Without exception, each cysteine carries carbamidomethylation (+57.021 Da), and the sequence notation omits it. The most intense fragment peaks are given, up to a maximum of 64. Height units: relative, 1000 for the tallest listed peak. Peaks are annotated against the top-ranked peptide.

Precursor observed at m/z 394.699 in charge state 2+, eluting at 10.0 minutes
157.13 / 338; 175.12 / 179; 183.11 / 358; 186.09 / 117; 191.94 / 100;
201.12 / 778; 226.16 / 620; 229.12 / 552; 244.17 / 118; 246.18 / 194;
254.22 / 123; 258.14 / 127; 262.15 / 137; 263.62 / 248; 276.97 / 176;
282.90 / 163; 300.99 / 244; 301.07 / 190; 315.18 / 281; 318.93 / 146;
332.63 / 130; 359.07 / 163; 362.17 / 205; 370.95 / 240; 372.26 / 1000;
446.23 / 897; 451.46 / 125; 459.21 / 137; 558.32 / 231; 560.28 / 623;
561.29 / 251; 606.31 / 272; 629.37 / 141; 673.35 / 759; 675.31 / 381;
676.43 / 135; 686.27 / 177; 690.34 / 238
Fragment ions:
| m/z | ion |
|---|---|
| 175.12 | y1 +R |
| 262.15 | y2 +S |
| 446.23 | y4 +PS |
| 560.28 | y5 +N |
| 675.31 | y6 +D |
| 229.12 | b2 +LD |
| 201.12 | a2 |
Sequence: LDNPSSR (confident, 98%)
Elemental formula: C31H53N11O13 | Cleavages seen: 5 of 6 | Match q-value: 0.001 | Source protein: Uncharacterized protein LOC104239032 (LOC104239032, A0A1U7XQH3) | Position in protein: 93-99 | Order not fixed by the main ion series: P4-S5

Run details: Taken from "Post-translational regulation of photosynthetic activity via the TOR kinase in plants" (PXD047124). This sample is of Nicotiana benthamiana origin. Digestion of the proteins employed trypsin. Recorded with HCD fragmentation (instrument: Q Exactive).